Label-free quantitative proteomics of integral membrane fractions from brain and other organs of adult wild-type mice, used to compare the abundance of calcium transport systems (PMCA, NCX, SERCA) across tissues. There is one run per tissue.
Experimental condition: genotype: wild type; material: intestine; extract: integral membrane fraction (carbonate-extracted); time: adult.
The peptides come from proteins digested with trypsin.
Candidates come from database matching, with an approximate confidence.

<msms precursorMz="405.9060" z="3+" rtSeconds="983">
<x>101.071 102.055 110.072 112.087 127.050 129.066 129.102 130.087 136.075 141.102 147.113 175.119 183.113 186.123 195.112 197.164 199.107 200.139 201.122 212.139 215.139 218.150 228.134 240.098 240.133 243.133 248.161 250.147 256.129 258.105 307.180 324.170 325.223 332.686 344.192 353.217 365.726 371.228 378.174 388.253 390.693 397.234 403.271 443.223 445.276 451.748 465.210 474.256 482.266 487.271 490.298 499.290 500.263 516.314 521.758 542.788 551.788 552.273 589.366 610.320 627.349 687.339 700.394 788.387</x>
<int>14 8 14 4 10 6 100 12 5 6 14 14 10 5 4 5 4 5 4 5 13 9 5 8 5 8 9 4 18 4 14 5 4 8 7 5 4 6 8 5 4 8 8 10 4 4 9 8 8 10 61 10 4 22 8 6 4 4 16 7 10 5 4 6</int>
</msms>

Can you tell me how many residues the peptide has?
It has 10 residues.

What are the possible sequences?
1) KIEQQVSK(cam)AK: very likely

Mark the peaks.
mz,ion
147.113,y1
218.150,y2
403.271,y3
490.298,y4
589.366,y5
371.228,b3
499.290,b4
250.147,b4^2
627.349,b5
129.102,y1-18
130.087,y1-17
200.139,y2-18
201.122,y2-17
700.394,y6-17
353.217,b3-18
482.266,b4-17
610.320,b5-17
344.192,internal SK(cam)A
443.223,internal QQVS
101.071,Q immonium
102.055,E immonium